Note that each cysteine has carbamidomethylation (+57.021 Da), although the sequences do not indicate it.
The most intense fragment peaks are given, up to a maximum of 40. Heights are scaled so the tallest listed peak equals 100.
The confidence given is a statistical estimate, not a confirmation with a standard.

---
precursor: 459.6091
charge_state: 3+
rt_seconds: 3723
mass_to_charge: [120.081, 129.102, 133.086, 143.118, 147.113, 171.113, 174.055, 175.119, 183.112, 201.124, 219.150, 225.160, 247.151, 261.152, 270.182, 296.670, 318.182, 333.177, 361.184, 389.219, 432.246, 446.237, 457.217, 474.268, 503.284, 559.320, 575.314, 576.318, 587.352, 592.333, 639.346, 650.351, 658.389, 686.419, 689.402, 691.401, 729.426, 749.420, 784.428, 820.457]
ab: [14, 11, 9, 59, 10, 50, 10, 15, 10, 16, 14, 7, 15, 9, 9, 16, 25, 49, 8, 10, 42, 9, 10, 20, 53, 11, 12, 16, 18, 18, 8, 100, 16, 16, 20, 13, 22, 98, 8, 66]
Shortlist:
1) RAHGVAVVILEGR [0.99]
Bonds covered: 7 of 12
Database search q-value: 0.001
Protein match: GMP reductase (guaB1, P9WKI3)
Position in protein: 119-131
Organism: Mycobacterium tuberculosis
Order not shown by the fragments: R1-V5, E11-G12
Annotated peaks:
503.284	b5-H2O
474.268	y4
587.352	y5
592.333	b6
296.670	b6++
686.419	y6
175.119	y1
691.401	b7
261.152	b5++
270.182	VAV internal
361.184	y3

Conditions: Sample organism: Mycobacterium tuberculosis H37Rv. Cleavage enzyme: trypsin. Tandem mass spectra were obtained on Orbitrap Eclipse.